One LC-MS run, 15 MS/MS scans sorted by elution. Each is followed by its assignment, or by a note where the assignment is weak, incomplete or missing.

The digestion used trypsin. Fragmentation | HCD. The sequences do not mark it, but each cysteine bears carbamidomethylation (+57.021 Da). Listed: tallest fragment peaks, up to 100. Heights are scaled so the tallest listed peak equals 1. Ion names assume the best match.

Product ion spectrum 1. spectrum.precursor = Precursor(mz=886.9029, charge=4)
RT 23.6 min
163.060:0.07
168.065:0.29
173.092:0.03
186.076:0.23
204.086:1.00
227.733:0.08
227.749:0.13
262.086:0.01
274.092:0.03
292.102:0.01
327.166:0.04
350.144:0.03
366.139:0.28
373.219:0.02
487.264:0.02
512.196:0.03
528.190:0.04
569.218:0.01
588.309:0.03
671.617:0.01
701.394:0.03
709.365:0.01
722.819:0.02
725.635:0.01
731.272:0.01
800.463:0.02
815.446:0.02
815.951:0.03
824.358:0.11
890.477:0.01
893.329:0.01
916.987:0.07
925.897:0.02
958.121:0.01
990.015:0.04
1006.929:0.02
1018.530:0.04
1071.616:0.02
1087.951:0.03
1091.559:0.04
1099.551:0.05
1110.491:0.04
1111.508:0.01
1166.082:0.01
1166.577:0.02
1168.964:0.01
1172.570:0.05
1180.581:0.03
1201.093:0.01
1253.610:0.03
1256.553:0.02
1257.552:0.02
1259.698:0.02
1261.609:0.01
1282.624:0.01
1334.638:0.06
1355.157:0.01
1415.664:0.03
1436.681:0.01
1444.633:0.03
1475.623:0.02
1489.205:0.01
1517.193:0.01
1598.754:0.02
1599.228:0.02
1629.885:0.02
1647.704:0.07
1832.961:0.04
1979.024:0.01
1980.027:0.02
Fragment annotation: 373.219 y3; 487.264 y4; 588.309 y5; 701.394 y6; 800.463 y7; 1071.616 y10; 1259.698 y12; 168.065 HexNAc-2H2O; 186.076 HexNAc-H2O; 204.086 HexNAc; 366.139 HexHexNAc; 512.196 HexHexNAcFuc; 528.190 Hex2HexNAc; 815.446 Y0²⁺; 916.987 Y1²⁺; 990.015 Y1+Fuc²⁺; 1018.530 Y2²⁺; 1091.559 Y2+Fuc²⁺; 1099.551 Y3²⁺; 1180.581 Y4²⁺; 1261.609 Y5²⁺; 1629.885 Y0; 1832.961 Y1; 1979.024 Y1+Fuc; 815.951 Y0²⁺ M+1; 1980.027 Y1+Fuc M+1
First choice: GKANSTGTLVITNPTR with an N-glycan of about 1915 Da, composition not settled 0.90
Measured neutral mass: 3543.582 Da

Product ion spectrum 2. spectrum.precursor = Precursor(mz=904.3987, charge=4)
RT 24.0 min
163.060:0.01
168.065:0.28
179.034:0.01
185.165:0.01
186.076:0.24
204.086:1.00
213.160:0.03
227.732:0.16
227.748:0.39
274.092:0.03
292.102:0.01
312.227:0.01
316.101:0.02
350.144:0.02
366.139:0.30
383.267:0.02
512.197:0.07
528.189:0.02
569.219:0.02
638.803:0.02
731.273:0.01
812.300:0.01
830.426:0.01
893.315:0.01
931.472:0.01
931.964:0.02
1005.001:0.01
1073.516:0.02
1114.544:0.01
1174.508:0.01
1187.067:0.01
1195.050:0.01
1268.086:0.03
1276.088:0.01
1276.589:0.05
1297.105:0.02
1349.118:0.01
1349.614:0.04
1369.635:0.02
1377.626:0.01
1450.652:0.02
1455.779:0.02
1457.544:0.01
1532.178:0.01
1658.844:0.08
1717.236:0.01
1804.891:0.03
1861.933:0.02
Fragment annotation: 1073.516 y10; 213.160 b2; 312.227 b3; 383.267 b4; 185.165 a2; 168.065 HexNAc-2H2O; 186.076 HexNAc-H2O; 204.086 HexNAc; 366.139 HexHexNAc; 512.197 HexHexNAcFuc; 528.189 Hex2HexNAc; 931.472 Y2²⁺; 1455.779 Y0; 1658.844 Y1; 1804.891 Y1+Fuc; 1861.933 Y2
First choice: VLVAPPSEEANTTK with an N-glycan of about 2159 Da, composition not settled 0.90
Measured neutral mass: 3613.566 Da

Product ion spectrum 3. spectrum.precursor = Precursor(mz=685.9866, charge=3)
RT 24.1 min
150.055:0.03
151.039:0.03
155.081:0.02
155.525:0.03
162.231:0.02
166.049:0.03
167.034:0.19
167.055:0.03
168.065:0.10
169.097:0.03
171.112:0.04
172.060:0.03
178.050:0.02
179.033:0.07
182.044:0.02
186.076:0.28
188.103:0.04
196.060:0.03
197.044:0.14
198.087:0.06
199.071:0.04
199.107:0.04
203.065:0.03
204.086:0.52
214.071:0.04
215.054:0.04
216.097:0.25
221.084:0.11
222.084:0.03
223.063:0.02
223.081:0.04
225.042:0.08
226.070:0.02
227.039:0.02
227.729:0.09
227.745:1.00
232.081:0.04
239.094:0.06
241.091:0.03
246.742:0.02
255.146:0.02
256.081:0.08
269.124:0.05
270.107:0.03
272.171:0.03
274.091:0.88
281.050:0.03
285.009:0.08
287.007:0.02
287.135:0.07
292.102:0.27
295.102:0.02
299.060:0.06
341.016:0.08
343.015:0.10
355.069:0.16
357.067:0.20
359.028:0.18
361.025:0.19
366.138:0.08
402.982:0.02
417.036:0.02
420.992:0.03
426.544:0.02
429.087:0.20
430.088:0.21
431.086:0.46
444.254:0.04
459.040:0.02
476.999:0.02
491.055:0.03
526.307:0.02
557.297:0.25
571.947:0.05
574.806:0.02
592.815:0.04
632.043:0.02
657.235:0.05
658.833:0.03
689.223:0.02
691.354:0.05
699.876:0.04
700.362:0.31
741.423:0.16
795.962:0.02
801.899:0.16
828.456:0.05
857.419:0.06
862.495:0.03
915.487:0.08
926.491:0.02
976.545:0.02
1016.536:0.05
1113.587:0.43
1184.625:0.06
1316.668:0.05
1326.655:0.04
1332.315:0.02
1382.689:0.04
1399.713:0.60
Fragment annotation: 272.171 y2; 444.254 y4; 741.423 y7; 828.456 y8; 915.487 y9; 1016.536 y10; 1113.587 y11; 557.297 y11²⁺; 1184.625 y12; 592.815 y12²⁺; 216.097 b2; 287.135 b3; 255.146 y2-NH3; 198.087 b2-H2O; 199.071 b2-NH3; 269.124 b3-H2O; 270.107 b3-NH3; 188.103 a2; 168.065 HexNAc-2H2O; 186.076 HexNAc-H2O; 204.086 HexNAc; 274.091 NeuAc-H2O; 292.102 NeuAc; 366.138 HexHexNAc; 657.235 HexHexNAcNeuAc; 700.362 Y0²⁺; 801.899 Y1²⁺; 1399.713 Y0; 169.097 AP internal; 171.112 PT-CO internal; 199.107 PT internal
First choice: NTAPTSSPSITAPR plus O-linked sugar of composition HexNAc1Hex1NeuAc1 (+656.228 Da), site not determined 0.90
Measured neutral mass: 2054.938 Da

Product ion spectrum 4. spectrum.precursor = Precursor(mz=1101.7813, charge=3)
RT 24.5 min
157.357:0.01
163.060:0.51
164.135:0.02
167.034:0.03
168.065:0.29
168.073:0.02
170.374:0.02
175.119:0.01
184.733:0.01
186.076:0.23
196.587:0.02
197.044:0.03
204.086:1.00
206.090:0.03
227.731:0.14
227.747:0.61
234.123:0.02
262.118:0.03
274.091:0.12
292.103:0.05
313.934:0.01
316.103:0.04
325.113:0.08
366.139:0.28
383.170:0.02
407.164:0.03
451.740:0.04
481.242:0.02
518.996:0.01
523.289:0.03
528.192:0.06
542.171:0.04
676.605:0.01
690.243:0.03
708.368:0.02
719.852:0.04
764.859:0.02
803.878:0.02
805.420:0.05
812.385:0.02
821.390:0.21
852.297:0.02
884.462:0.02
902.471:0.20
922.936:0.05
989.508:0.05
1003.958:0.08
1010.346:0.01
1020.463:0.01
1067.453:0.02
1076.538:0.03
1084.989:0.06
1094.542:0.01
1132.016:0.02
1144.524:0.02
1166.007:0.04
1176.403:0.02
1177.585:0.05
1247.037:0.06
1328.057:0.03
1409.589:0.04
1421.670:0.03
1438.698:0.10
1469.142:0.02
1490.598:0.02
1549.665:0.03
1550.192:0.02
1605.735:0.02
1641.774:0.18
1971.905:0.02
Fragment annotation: 523.289 y4; 708.368 y6; 805.420 y7; 902.471 y8; 451.740 y8²⁺; 989.508 y9; 1076.538 y10; 1177.585 y11; 262.118 b2; 884.462 y8-H2O; 234.123 a2; 168.065 HexNAc-2H2O; 186.076 HexNAc-H2O; 204.086 HexNAc; 366.139 HexHexNAc; 528.192 Hex2HexNAc; 719.852 Y0²⁺; 821.390 Y1²⁺; 922.936 Y2²⁺; 1003.958 Y3²⁺; 1084.989 Y4²⁺; 1166.007 Y5²⁺; 1438.698 Y0; 1641.774 Y1; 481.242 PPGQT internal
First choice: NFTSSPPGQTQFK with an N-glycan of about 1865 Da, composition not settled 0.90
Measured neutral mass: 3302.322 Da

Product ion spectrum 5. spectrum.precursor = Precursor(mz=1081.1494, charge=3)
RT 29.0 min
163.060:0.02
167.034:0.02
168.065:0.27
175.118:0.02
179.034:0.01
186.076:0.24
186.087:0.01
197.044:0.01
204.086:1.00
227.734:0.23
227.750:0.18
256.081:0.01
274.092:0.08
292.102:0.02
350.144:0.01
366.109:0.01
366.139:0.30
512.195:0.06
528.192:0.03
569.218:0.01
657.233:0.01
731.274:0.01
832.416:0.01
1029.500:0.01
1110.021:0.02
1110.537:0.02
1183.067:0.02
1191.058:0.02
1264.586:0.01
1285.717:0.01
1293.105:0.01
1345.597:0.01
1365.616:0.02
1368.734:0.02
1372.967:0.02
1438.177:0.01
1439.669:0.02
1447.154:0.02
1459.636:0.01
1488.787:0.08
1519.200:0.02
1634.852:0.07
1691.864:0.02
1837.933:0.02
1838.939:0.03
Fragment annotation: none made
First choice: none found
Measured neutral mass: 3240.426 Da

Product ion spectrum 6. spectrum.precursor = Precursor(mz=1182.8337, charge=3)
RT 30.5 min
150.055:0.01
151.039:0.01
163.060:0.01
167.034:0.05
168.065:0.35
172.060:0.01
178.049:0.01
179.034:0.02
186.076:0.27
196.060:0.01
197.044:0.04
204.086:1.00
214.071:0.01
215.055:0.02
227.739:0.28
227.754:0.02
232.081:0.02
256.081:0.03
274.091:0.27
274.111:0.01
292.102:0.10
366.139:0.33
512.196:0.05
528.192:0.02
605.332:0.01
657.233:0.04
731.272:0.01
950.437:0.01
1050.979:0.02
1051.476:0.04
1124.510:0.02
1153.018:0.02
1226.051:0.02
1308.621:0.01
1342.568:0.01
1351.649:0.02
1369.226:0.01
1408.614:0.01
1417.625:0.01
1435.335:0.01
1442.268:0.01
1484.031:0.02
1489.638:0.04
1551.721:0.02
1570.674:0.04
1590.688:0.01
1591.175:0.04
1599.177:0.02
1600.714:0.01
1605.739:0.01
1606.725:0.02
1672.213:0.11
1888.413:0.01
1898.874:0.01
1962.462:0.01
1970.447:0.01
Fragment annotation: none made
First choice: unknown
Measured neutral mass: 3545.479 Da

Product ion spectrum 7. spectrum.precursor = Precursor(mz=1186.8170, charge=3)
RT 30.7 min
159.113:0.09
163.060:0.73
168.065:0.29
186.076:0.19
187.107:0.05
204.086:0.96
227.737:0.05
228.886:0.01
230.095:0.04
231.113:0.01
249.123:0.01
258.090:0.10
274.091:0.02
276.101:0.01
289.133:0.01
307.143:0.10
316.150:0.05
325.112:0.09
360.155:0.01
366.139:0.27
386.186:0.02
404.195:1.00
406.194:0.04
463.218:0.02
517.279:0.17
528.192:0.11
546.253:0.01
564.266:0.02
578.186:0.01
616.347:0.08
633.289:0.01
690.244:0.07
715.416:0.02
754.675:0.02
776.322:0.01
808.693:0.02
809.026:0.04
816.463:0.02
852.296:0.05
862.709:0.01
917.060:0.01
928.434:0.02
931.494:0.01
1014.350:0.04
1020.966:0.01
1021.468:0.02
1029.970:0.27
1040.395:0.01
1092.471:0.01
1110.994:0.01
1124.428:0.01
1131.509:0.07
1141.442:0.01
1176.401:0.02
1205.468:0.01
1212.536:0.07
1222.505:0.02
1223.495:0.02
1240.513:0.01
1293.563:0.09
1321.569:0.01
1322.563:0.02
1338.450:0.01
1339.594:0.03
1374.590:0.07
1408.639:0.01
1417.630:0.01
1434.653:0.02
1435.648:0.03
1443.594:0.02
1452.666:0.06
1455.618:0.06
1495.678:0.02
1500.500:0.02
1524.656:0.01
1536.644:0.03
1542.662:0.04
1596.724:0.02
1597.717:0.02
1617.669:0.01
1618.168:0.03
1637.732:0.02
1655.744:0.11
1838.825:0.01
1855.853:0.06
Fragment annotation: 307.143 y2; 404.195 y3; 517.279 y4; 616.347 y5; 715.416 y6; 816.463 y7; 931.494 y8; 187.107 b2; 316.150 b3; 463.218 b4; 564.266 b5; 1040.395 b9; 1141.442 b10; 1240.513 b11; 1452.666 b13; 289.133 y2-H2O; 386.186 y3-H2O; 546.253 b5-H2O; 633.289 b6-H2O; 1124.428 b10-NH3; 1222.505 b11-H2O; 1223.495 b11-NH3; 1321.569 b12-H2O; 1322.563 b12-NH3; 1434.653 b13-H2O; 1435.648 b13-NH3; 159.113 a2; 168.065 HexNAc-2H2O; 186.076 HexNAc-H2O; 204.086 HexNAc; 366.139 HexHexNAc; 528.192 Hex2HexNAc; 754.675 Y2³⁺; 808.693 Y3³⁺; 862.709 Y4³⁺; 928.434 Y0²⁺; 1029.970 Y1²⁺; 1131.509 Y2²⁺; 1212.536 Y3²⁺; 1293.563 Y4²⁺; 1374.590 Y5²⁺; 1855.853 Y0; 230.095 PC-CO internal; 231.113 FT-H2O internal; 249.123 FT internal; 258.090 PC internal; 809.026 Y3³⁺ M+1
First choice: SVEFTSCN(+1702.58)DTVVIPCK 0.90
Modified residues: an N-glycan of composition HexNAc2Hex8 on N8
Measured neutral mass: 3557.429 Da

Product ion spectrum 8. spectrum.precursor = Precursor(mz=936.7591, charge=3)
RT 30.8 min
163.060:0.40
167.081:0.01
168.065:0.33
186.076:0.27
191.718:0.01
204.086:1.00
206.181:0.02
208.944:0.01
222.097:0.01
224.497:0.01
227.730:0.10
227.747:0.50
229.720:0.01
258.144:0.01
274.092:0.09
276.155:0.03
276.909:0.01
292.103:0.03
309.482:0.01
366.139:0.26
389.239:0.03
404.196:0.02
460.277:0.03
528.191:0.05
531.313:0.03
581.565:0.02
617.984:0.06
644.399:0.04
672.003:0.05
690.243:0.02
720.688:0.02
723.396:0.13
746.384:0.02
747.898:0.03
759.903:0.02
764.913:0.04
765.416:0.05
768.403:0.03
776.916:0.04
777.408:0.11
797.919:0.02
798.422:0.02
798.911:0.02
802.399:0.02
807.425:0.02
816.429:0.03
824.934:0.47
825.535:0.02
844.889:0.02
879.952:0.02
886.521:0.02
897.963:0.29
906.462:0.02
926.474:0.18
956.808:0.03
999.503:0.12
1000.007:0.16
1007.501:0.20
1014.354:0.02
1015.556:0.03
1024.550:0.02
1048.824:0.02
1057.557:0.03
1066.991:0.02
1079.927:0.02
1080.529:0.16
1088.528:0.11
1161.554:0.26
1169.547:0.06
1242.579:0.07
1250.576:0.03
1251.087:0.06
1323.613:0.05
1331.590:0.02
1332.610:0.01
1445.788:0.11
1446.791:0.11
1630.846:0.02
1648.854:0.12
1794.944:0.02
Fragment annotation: 276.155 y2; 389.239 y3; 460.277 y4; 531.313 y5; 644.399 y6; 886.521 y8; 1015.556 y9; 802.399 b7; 1057.557 b10; 258.144 y2-H2O; 168.065 HexNAc-2H2O; 186.076 HexNAc-H2O; 204.086 HexNAc; 366.139 HexHexNAc; 528.191 Hex2HexNAc; 617.984 Y2³⁺; 672.003 Y3³⁺; 723.396 Y0²⁺; 824.934 Y1²⁺; 897.963 Y1+Fuc²⁺; 926.474 Y2²⁺; 999.503 Y2+Fuc²⁺; 1007.501 Y3²⁺; 1088.528 Y4²⁺; 1169.547 Y5²⁺; 1445.788 Y0; 1648.854 Y1; 1794.944 Y1+Fuc; 1000.007 Y2+Fuc²⁺ M+1; 1446.791 Y0 M+1
First choice: NSTKEEILAALEK carrying about 1362 Da of N-glycan of unsettled composition 0.90
Measured neutral mass: 2807.255 Da

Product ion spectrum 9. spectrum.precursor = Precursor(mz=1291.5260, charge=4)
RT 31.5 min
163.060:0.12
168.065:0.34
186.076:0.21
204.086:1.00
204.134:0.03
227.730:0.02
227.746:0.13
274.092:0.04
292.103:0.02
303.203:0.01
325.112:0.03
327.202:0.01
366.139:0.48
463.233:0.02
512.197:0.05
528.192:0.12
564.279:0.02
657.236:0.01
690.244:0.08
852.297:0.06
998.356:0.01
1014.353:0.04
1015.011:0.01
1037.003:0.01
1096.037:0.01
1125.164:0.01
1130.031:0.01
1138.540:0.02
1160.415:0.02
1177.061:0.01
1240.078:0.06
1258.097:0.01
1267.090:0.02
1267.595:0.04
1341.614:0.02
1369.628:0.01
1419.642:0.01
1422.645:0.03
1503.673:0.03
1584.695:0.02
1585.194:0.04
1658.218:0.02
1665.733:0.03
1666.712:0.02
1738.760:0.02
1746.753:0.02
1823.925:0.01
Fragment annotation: 204.134 y2; 303.203 y3; 463.233 y4; 564.279 y5; 327.202 b3; 1419.642 y14-NH3; 168.065 HexNAc-2H2O; 186.076 HexNAc-H2O; 204.086 HexNAc; 274.092 NeuAc-H2O; 292.103 NeuAc; 366.139 HexHexNAc; 512.197 HexHexNAcFuc; 528.192 Hex2HexNAc; 657.236 HexHexNAcNeuAc; 1037.003 Y0²⁺; 1138.540 Y1²⁺; 1240.078 Y2²⁺
First choice: VINFYAGANQSMNVTCVGK with an N-glycan of about 3090 Da, composition not settled 0.90
Measured neutral mass: 5162.075 Da

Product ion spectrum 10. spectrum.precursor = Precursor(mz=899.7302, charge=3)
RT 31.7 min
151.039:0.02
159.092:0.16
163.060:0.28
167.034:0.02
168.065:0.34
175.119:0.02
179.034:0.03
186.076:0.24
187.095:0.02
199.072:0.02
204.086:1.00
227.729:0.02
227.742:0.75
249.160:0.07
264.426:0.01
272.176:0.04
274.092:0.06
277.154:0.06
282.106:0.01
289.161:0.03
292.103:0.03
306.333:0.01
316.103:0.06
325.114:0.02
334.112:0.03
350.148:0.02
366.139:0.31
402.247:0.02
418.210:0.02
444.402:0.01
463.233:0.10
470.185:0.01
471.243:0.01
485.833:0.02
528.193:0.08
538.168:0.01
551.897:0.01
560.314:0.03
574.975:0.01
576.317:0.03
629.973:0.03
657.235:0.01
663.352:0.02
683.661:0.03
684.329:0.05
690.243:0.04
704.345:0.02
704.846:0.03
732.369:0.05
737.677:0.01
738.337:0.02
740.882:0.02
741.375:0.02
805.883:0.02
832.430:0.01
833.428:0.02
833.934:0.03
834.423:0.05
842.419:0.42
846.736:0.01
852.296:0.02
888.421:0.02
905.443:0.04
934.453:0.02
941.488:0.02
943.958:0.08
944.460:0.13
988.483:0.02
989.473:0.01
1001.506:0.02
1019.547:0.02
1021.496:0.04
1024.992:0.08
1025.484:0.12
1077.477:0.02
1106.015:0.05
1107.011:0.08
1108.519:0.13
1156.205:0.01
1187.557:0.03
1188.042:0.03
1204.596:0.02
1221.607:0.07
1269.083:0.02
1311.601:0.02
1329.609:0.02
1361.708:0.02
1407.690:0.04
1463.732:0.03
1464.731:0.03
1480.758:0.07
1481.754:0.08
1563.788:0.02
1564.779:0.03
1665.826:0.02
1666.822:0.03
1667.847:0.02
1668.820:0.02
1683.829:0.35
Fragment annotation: 175.119 y1; 289.161 y2; 402.247 y3; 560.314 y5; 905.443 y9; 1204.596 y11; 277.154 b2; 463.233 b3; 576.317 b4; 663.352 b5; 888.421 y9-NH3; 1001.506 y10-NH3; 732.369 b6-H2O; 249.160 a2; 168.065 HexNAc-2H2O; 186.076 HexNAc-H2O; 204.086 HexNAc; 366.139 HexHexNAc; 528.193 Hex2HexNAc; 683.661 Y3³⁺; 737.677 Y4³⁺; 740.882 Y0²⁺; 842.419 Y1²⁺; 943.958 Y2²⁺; 1024.992 Y3²⁺; 1106.015 Y4²⁺; 1480.758 Y0; 1683.829 Y1; 350.148 YW internal; 159.092 imm W; 944.460 Y2²⁺ M+1; 1481.754 Y0 M+1
First choice: LYWISSGNGTINR plus an N-glycan near 1216 Da; its composition is open 0.90
Measured neutral mass: 2696.169 Da

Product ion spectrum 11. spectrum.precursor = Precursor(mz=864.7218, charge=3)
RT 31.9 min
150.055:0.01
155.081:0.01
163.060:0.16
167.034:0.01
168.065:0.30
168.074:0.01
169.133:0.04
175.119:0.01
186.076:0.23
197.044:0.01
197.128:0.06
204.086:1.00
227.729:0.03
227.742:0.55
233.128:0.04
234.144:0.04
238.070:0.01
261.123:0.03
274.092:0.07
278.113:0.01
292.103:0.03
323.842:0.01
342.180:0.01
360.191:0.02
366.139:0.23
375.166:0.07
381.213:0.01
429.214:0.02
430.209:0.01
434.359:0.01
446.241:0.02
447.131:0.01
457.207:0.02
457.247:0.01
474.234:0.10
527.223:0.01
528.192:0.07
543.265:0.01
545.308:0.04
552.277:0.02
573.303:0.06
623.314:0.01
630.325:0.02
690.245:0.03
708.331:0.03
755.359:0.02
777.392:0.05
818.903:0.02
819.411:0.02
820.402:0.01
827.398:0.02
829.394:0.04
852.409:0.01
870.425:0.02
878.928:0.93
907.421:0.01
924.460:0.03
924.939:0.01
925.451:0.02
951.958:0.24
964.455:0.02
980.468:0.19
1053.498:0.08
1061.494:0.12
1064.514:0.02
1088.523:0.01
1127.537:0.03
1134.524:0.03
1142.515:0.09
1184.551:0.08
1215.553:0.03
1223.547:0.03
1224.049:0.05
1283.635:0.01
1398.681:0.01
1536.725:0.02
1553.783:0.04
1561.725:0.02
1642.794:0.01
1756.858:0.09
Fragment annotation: 234.144 y2; 381.213 y3; 552.277 y5; 623.314 y6; 827.398 y8; 924.460 y9; 197.128 b2; 360.191 b3; 474.234 b4; 573.303 b5; 630.325 b6; 907.421 y9-NH3; 964.455 y10-NH3; 342.180 b3-H2O; 457.207 b4-NH3; 169.133 a2; 446.241 a4; 545.308 a5; 168.065 HexNAc-2H2O; 186.076 HexNAc-H2O; 204.086 HexNAc; 366.139 HexHexNAc; 528.192 Hex2HexNAc; 777.392 Y0²⁺; 878.928 Y1²⁺; 951.958 Y1+Fuc²⁺; 980.468 Y2²⁺; 1053.498 Y2+Fuc²⁺; 1061.494 Y3²⁺; 1142.515 Y4²⁺; 1223.547 Y5²⁺; 1553.783 Y0; 1756.858 Y1; 155.081 GP internal; 233.128 PY-CO internal; 261.123 PY internal; 278.113 YN internal; 375.166 PYN internal; 430.209 PGFAG internal; 1224.049 Y5²⁺ M+1
First choice: VPYNVGPGFAGNFSK, glycosylated (about 1038 Da of glycan, composition uncertain) 0.90
Measured neutral mass: 2591.144 Da

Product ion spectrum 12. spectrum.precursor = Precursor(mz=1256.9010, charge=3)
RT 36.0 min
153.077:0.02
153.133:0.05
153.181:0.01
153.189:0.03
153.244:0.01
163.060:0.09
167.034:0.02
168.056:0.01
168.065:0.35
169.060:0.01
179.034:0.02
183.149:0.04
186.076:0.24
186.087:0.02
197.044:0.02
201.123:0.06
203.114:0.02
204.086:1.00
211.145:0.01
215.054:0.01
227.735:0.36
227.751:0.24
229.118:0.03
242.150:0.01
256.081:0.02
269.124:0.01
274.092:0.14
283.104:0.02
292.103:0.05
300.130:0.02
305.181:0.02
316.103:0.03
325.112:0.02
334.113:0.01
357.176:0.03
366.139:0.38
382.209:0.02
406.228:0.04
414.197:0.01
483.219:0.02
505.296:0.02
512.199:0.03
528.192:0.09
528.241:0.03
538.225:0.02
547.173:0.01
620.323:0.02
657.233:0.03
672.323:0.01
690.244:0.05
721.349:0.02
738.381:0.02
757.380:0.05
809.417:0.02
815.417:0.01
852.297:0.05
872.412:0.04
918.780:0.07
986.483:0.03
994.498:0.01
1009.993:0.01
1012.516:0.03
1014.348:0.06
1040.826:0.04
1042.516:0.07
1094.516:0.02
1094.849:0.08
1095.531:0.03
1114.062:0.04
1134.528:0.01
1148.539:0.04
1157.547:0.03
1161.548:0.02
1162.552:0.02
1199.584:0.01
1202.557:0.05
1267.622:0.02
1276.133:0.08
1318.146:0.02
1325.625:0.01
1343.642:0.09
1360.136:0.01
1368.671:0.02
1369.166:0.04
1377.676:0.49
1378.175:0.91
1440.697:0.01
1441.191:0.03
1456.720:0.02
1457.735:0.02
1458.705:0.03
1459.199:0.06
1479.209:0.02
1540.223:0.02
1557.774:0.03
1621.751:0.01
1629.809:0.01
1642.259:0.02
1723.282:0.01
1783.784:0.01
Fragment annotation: 305.181 y3; 406.228 y4; 505.296 y5; 620.323 y6; 757.380 y7; 872.412 y8; 1042.516 y10; 1157.547 y11; 1343.642 y13; 672.323 y13²⁺; 1456.720 y14; 1557.774 y15; 1012.516 y20²⁺; 229.118 b2; 357.176 b3; 414.197 b4; 528.241 b5; 738.381 b7; 809.417 b8; 994.498 b10; 1095.531 b11; 1325.625 y13-H2O; 721.349 b7-NH3; 201.123 a2; 168.065 HexNAc-2H2O; 186.076 HexNAc-H2O; 204.086 HexNAc; 366.139 HexHexNAc; 528.192 Hex2HexNAc; 918.780 Y1³⁺; 986.483 Y2³⁺; 1094.516 Y4³⁺; 1148.539 Y5³⁺; 1276.133 Y0²⁺; 1479.209 Y2²⁺; 183.149 PI-CO internal; 186.087 QG internal; 211.145 PI internal; 242.150 LQ internal; 269.124 GNP internal; 300.130 QGN internal; 382.209 GNPI internal; 1094.849 Y4³⁺ M+1; 1457.735 y14 M+1
First choice: DLQGNPIANATISVDGIDHDVTSAK carrying about 1216 Da of N-glycan of unsettled composition, taking the precursor as the M+1 isotope peak 0.90
Measured neutral mass: 3767.681 Da

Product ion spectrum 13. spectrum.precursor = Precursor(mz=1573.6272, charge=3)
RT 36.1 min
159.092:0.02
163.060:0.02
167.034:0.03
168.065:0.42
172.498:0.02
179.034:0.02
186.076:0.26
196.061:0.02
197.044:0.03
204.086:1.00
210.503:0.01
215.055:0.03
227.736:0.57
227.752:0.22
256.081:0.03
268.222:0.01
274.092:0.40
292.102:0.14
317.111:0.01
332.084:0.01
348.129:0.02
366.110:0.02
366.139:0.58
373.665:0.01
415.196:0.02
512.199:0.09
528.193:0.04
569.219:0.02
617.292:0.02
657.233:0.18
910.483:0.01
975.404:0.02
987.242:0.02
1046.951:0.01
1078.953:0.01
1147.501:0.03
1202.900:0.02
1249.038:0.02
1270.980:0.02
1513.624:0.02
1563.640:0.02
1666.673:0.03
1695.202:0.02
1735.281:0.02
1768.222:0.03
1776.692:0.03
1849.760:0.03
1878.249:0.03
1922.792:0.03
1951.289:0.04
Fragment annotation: 617.292 y5; 373.665 y6²⁺; 975.404 y8; 1563.640 y14; 415.196 b3; 168.065 HexNAc-2H2O; 186.076 HexNAc-H2O; 204.086 HexNAc; 274.092 NeuAc-H2O; 292.102 NeuAc; 366.139 HexHexNAc; 512.199 HexHexNAcFuc; 528.193 Hex2HexNAc; 657.233 HexHexNAcNeuAc; 1147.501 Y1²⁺; 1249.038 Y2²⁺; 159.092 imm W
First choice: LDWLGN(+2627.95)CSGLNDESYGYK 0.90
Modified residues: an N-glycan of composition HexNAc6Hex6Fuc1NeuAc1 on N6
Measured neutral mass: 4717.860 Da

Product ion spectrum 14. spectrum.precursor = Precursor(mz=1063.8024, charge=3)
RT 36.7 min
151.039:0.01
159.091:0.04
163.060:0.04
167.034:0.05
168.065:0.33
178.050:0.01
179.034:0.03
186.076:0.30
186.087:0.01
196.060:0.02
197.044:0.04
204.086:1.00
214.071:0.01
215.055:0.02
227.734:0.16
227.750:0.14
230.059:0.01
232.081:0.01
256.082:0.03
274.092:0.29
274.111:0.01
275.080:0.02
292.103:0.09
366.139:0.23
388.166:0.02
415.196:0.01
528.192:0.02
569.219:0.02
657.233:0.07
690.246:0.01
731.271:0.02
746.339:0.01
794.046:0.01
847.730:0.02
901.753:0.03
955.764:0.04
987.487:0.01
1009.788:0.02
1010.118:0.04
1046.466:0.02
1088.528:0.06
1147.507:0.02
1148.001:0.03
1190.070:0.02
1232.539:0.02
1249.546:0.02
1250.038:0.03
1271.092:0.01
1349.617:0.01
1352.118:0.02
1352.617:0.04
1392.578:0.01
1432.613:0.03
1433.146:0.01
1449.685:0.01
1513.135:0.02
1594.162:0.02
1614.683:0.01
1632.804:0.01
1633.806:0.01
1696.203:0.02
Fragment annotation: none made
First choice: unknown
Measured neutral mass: 3188.385 Da

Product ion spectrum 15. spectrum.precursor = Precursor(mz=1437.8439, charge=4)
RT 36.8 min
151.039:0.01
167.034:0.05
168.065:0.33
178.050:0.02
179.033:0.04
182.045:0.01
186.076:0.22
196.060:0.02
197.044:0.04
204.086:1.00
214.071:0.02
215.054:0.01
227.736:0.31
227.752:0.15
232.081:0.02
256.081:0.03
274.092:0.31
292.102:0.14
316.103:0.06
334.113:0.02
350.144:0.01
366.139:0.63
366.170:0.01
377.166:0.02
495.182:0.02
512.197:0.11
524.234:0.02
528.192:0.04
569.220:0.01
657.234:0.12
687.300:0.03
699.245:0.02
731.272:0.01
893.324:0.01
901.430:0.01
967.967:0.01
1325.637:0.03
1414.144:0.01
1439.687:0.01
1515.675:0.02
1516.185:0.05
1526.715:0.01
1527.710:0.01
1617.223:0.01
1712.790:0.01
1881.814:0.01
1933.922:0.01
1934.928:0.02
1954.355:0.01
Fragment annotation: 377.166 y3; 524.234 y4; 687.300 y5; 901.430 y7; 1325.637 y11; 1439.687 y12; 1526.715 y13; 1712.790 y14; 168.065 HexNAc-2H2O; 186.076 HexNAc-H2O; 204.086 HexNAc; 274.092 NeuAc-H2O; 292.102 NeuAc; 366.139 HexHexNAc; 512.197 HexHexNAcFuc; 528.192 Hex2HexNAc; 657.234 HexHexNAcNeuAc; 1414.144 Y0²⁺; 1515.675 Y1²⁺; 1617.223 Y2²⁺; 1516.185 Y1²⁺ M+1; 1527.710 y13 M+1
First choice: VDQNDN(+2919.04)TSLQWSNPAQQTLYFDDK as its M+2 isotope 0.90
Modified residues: an N-glycan of composition HexNAc6Hex6Fuc1NeuAc2 on N6
Measured neutral mass: 5747.346 Da (M+2 peak)